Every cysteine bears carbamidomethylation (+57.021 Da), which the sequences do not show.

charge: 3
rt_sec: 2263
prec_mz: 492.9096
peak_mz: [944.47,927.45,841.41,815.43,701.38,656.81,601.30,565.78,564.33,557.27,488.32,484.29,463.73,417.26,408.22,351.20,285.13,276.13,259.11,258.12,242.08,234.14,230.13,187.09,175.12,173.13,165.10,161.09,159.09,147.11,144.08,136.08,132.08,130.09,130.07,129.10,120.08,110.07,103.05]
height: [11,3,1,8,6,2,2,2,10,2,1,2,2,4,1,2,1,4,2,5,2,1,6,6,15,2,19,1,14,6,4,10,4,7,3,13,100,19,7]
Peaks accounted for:
110.07,imm(H)
120.08,imm(F)
159.09,imm(W)
175.12,y1
258.12,b2-H2O
259.11,b2-NH3
276.13,b2
285.13,int. HF
351.20,y5^2
408.22,y6^2
417.26,y3
463.73,y7-H2O^2
557.27,y8-NH3^2
564.33,y4
565.78,y8^2
601.30,y9^2
656.81,y10-NH3^2
701.38,y5
815.43,y6
927.45,y7-NH3
944.47,y7
Possible peptides:
1) FQAWENHFNKR (confidence 0.99)
Modifications: none | Calculated monoisotopic mass: 1475.7058 Da | Bond coverage: 8 of 10 | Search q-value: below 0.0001 | Residues the ladder does not order: F1-Q2, N9-K10

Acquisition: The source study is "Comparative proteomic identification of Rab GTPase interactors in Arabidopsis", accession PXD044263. Sample source (organism): Arabidopsis thaliana. The sample: strain: Col-0; material: roots; treatment: naphthyl acetic acid; dose: 5 µM; time: 3 days after treatment (17 days growth); medium: 0.3x Murashige and Skoog, 1% sucrose, liquid; extract: anti-GFP co-immunoprecipitation of crosslinked microsomes. Enzyme: trypsin. The mass spectrometer was Q Exactive.